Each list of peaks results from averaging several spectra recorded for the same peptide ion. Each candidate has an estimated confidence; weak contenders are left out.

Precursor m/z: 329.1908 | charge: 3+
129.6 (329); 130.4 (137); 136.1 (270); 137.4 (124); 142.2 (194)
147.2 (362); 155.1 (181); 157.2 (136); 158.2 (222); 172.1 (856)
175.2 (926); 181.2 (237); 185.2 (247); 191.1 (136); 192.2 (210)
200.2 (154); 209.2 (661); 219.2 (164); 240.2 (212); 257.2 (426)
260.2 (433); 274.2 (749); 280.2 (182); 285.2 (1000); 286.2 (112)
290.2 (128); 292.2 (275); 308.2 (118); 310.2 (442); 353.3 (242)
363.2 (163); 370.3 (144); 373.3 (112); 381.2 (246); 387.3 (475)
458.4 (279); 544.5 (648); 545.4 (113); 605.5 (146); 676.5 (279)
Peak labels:
y_1 +R: 175.2
y_2 +V: 274.2
y_3 +L: 387.3
y_4 +A: 458.4
y_5 +F: 605.5
y_6 +A: 676.5
b_3 +TAH: 310.2
b_4 +A: 381.2
b_4++: 191.1
y_1-H2O: 157.2
y_1-NH3: 158.2
y_2-NH3: 257.2
y_3-NH3: 370.3
b_2-H2O: 155.1
b_3-H2O: 292.2
b_4-H2O: 363.2
Proposed peptide: TAHAFALVR
Estimated probability: 99%
Mods: none
Elemental formula: C45H72N14O11
Monoisotopic mass: 984.5505 Da
Share of listed intensity explained: 42%
Stretches of unproven order: T1-H3

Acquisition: Species of origin: Zea mays. MS/MS fragmentation: HCD. Fragment masses are of low resolution, good to about 0.5 m/z.